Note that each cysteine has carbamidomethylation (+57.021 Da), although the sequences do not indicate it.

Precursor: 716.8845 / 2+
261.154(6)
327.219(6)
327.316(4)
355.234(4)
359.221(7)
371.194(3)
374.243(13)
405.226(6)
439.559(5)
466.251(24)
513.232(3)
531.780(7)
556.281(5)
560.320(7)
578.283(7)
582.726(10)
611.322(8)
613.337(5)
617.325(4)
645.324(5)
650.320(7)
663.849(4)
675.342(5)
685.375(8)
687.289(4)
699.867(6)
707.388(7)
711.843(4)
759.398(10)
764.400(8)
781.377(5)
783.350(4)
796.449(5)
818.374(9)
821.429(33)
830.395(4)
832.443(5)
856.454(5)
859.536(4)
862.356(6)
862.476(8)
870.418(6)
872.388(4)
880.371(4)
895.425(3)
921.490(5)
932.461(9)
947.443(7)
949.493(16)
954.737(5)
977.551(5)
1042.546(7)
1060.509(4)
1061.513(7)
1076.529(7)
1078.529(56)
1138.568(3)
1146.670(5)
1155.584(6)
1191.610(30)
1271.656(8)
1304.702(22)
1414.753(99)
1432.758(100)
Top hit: QLIEQGGFWLGGK
P(correct): 0.99
Elemental formula: C67H101N17O18
Theoretical neutral mass: 1431.7510 Da
Precursor mass error: +2.4 ppm
Explained intensity: 47%
Backbone bonds with an ion: 10 of 12
Neutral mass: 1431.754 Da
Order taken from the database: G11-K13
Identified fragments: y3 = 261.154, b3 = 355.234, IEQ internal = 371.194, y4 = 374.243, y5 = 560.320, y6 = 707.388, y7 = 764.400, y8 = 821.429, y9-NH3 = 932.461, y9 = 949.493, y10-H2O = 1060.509, y10-NH3 = 1061.513, y10 = 1078.529, b10-NH3 = 1155.584, y11 = 1191.610, y12 = 1304.702, precursor = 1432.758

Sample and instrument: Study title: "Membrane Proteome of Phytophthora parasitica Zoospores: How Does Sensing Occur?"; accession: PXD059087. Source species: Phytophthora nicotianae. The sample: material: zoospore cell body membrane fraction; time: zoospore stage; medium: V8 liquid medium, then 2% water agar for 7 days, zoospores released in water; extract: membrane-enriched (Mem-PER), SDS-PAGE gel band in-gel tryptic digest. Digested with trypsin. Instrument: timsTOF Pro.